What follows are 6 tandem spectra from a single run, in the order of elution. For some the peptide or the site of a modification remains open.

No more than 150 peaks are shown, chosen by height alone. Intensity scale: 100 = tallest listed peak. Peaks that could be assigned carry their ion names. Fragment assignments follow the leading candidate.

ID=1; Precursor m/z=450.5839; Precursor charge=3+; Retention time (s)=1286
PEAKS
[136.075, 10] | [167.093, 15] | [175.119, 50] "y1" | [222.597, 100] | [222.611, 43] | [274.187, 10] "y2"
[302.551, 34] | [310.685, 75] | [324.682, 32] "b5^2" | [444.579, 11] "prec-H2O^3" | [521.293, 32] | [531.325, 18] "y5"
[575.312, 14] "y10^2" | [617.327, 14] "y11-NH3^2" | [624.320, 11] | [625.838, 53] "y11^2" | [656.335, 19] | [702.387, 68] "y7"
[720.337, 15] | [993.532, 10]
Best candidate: VTRPH(+57.02)GNSGIVR, moderate, 70%

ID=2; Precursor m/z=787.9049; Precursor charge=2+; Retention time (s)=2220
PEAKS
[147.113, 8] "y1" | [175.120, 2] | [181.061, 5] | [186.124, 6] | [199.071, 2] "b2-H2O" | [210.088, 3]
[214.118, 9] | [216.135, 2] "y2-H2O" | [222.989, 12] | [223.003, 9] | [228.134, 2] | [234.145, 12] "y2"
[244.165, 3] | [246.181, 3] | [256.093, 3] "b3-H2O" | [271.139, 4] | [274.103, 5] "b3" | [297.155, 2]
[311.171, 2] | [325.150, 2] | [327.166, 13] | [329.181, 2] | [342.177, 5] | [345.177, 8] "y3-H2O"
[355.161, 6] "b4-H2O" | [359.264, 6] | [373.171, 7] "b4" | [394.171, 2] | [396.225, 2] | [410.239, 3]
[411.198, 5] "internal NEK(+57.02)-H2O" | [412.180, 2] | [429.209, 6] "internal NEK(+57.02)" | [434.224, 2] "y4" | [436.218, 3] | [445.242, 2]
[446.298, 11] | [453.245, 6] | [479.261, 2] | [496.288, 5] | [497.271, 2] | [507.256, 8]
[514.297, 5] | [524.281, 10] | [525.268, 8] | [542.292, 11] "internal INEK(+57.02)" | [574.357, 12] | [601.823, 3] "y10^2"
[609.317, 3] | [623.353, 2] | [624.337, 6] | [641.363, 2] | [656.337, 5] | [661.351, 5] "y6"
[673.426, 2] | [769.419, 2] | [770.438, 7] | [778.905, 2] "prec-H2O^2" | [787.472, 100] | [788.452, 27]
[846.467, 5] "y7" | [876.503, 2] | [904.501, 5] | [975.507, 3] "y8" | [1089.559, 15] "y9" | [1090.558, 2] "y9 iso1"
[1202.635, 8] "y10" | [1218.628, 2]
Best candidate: ESGVINEK(+57.02)NIAESK, moderate, 75%

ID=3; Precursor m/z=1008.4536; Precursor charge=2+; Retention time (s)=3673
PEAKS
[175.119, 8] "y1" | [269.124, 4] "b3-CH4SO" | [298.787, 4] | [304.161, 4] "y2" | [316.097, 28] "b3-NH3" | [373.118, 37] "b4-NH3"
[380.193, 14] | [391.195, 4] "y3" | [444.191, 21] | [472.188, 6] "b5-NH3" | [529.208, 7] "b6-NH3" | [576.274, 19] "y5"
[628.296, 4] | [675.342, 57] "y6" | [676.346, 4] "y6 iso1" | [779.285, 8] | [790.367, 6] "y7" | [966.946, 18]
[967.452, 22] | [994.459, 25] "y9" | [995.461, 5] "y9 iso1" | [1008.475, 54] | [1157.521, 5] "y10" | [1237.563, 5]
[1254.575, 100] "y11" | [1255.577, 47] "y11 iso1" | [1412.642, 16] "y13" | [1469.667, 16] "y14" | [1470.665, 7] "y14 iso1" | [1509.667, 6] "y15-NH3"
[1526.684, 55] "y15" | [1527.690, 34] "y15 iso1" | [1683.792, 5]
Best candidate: QGM(+15.99)GVGGGTPYGFDVGQSER selected as M+1, very strong, 99%
Molecular formula: C84H127N25O31S
Theoretical neutral mass: 2013.8851 Da
Matched intensity: 76%
Source protein: peptidylprolyl isomerase (KK1_006366, A0A151U3B4)

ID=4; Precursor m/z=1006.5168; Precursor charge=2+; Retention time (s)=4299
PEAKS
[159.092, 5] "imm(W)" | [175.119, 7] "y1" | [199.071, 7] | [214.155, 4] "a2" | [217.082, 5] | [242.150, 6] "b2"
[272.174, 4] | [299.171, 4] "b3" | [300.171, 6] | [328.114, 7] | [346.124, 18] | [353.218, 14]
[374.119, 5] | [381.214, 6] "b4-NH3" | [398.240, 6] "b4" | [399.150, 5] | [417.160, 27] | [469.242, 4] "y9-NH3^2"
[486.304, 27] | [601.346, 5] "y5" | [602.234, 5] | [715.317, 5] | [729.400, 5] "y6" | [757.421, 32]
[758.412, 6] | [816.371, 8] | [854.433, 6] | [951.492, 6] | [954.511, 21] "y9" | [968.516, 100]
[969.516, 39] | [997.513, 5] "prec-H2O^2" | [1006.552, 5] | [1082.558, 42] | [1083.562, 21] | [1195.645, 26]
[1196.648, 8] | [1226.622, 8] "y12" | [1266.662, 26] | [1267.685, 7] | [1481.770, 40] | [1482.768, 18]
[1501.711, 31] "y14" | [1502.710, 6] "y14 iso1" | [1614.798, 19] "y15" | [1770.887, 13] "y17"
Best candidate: QIGVIGW(+31.99)GSQGPAQAQNLR, strong, 85%
Molecular formula: C86H138N28O28
Theoretical neutral mass: 2011.0235 Da
Matched intensity: 23%

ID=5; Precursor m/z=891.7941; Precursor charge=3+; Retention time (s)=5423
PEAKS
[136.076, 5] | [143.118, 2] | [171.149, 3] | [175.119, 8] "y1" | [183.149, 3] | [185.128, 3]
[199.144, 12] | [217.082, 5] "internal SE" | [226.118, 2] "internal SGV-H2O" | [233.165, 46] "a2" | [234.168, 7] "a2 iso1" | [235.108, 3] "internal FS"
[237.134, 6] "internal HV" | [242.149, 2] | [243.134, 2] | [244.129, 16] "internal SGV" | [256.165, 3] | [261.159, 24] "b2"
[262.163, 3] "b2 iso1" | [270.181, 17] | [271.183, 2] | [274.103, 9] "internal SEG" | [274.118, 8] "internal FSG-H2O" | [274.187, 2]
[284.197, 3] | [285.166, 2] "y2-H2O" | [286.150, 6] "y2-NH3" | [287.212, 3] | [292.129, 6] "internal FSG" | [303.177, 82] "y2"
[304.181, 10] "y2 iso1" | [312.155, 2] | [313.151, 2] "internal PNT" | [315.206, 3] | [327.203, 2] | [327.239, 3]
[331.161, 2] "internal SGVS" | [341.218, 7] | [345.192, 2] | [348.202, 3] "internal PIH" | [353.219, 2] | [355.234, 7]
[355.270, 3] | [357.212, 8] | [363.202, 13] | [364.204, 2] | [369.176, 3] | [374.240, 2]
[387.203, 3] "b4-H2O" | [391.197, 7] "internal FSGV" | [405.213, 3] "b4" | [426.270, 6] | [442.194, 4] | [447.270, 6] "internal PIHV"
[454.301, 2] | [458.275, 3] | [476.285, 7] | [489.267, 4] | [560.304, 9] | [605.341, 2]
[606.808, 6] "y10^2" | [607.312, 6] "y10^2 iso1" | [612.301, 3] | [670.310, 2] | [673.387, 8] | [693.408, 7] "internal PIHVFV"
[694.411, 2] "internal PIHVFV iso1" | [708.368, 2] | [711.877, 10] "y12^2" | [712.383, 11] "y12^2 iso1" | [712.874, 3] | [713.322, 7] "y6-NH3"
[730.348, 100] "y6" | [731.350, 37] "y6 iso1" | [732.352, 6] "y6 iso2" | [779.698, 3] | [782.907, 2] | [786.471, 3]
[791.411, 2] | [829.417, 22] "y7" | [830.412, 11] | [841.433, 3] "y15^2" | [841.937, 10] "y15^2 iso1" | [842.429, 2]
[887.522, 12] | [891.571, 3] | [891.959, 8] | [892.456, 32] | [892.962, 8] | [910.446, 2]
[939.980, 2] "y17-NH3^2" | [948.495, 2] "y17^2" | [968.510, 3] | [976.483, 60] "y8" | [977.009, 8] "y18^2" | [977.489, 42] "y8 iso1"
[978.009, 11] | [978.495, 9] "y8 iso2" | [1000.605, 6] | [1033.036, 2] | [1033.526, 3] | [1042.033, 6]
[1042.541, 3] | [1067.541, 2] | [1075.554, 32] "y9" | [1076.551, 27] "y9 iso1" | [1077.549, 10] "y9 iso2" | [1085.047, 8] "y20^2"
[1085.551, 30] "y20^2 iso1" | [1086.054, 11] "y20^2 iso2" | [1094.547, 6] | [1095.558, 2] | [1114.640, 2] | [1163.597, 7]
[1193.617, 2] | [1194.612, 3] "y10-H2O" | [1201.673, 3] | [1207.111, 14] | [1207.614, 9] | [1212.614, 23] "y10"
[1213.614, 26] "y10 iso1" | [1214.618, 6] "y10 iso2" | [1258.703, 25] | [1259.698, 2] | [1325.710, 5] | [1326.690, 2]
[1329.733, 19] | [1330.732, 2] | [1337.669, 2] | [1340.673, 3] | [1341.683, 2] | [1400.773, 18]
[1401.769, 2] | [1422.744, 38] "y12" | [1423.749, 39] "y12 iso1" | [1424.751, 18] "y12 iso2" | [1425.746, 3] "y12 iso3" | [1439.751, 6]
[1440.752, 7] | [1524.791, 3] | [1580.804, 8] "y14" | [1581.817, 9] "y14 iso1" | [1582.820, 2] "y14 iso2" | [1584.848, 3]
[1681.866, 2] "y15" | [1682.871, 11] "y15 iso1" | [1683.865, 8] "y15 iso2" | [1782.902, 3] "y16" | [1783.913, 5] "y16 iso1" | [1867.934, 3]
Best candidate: IFSGVSEGLTTGTPIHVFVPNTDQR selected as M+1, very strong, 99%
Molecular formula: C119H186N32O38
Theoretical neutral mass: 2671.3606 Da
Matched intensity: 68%
Source protein: Chorismate synthase (KK1_007390, A0A151U5V5)

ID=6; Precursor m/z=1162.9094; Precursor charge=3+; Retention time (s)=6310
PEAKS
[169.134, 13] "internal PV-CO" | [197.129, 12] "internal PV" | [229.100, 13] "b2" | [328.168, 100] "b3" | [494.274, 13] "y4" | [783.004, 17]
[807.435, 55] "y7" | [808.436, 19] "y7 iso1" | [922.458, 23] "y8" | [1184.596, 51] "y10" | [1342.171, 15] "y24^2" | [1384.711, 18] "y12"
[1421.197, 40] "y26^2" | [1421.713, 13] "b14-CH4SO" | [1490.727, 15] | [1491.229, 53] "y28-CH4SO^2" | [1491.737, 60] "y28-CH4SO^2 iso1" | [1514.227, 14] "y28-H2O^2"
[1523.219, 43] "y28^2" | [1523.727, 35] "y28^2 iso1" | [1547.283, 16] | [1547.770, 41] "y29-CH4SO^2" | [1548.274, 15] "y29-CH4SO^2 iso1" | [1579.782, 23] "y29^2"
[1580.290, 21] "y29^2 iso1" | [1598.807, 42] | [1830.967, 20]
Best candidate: MPVIGM(+15.99)GTSVENRPSN(+0.98)ETLASIYVDAIEVGYR selected as M+1, weak, 45%; alternatively MPVIGM(+15.99)GTSVEN(+0.98)RPSNETLASIYVDAIEVGYR selected as M+1, weak, 40%
Source protein: NAD(P)H-dependent oxidoreductase 1 (KK1_027010, A0A151S8E5)

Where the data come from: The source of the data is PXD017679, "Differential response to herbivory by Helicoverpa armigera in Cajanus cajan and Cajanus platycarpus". Biological source: Cajanus cajan. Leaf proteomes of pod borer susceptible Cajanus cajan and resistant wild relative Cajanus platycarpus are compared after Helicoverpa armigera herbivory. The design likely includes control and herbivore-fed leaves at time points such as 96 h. Experimental condition: material: leaf. The enzyme used for digestion was trypsin. The peptides were measured on Q Exactive HF.